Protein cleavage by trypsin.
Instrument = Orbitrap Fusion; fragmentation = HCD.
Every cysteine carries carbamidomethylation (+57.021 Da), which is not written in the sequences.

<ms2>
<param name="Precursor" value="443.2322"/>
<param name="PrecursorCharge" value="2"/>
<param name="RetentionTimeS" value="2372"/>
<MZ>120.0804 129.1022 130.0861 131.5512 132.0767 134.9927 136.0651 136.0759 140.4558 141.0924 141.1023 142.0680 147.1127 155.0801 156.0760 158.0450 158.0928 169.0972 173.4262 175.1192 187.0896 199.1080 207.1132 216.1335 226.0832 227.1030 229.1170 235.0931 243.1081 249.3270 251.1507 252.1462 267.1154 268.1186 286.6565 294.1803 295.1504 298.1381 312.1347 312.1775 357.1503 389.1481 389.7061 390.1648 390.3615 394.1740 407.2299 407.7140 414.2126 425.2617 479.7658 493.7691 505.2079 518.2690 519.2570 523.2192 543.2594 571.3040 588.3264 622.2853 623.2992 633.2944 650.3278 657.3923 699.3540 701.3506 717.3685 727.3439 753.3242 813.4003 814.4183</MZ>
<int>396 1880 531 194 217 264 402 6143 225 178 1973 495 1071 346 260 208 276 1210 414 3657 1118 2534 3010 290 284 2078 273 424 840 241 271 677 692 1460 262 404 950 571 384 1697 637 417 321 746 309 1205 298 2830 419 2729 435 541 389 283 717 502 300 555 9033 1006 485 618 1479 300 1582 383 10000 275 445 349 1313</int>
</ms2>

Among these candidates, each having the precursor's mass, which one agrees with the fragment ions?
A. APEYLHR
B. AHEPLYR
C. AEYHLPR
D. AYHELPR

Pick A, APEYLHR. Matches (b and y ions) = 9 for A, 3 for B, 3 for C and 3 for D.

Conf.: 99%
Matched peaks:
136.0759,imm(Y)
141.1023,a2
158.0928,y1-NH3
169.0972,b2
175.1192,y1
199.1080,int(PE-CO)
227.1030,int(PE)
251.1507,int(LH)
295.1504,y2-NH3
298.1381,b3
312.1775,y2
390.1648,int(PEY)
407.7140,y6++
414.2126,int(YLH)
425.2617,y3
543.2594,int(EYLH)
571.3040,y4-NH3
588.3264,y4
699.3540,y5-H2O
717.3685,y5
814.4183,y6